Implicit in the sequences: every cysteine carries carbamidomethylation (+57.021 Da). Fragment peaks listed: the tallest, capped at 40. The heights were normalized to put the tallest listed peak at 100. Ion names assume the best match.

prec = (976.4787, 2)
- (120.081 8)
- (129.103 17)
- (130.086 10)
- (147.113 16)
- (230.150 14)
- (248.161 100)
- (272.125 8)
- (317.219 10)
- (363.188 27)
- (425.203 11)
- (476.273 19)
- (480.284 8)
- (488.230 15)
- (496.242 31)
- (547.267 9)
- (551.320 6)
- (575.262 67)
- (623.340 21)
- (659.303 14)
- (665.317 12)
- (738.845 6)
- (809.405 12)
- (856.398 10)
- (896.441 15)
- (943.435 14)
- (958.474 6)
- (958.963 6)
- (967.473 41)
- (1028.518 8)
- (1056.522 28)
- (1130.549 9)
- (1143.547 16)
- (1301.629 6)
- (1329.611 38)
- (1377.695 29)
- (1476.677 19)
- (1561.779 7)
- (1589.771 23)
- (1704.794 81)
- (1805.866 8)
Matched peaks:
y1: 147.11
y2: 248.16
y3: 363.19
y4: 476.27
y5: 623.34
y7: 809.41
y8: 896.44
y13: 1377.70
b4: 488.23
b5: 575.26
b8: 856.40
b9: 943.44
b10: 1056.52
b11: 1143.55
b13: 1329.61
b13²⁺: 665.32
b14: 1476.68
b14²⁺: 738.85
b15: 1589.77
b16: 1704.79
y1-H2O: 129.10
y1-NH3: 130.09
y2-H2O: 230.15
a5: 547.27
a10: 1028.52
a15: 1561.78
precursor-H2O²⁺: 967.47
int PSS: 272.13
imm(F): 120.08
Best match: REMASPPSSLSGEFLDTK [confident, 99%]
Formula: C83H134N22O30S
Calculated mass: 1950.9357 Da
Share of listed intensity explained: 85%
Bonds covered: 11 of 17
Protein: Leukocyte immunoglobulin-like receptor subfamily B member 3 (LILRB3, O75022)
Species: Homo sapiens
Order taken from the database: R1-A4, P6-S8, G12-E13

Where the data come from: This sample is of Homo sapiens origin. Proteins were digested with trypsin. Fragmentation method: HCD.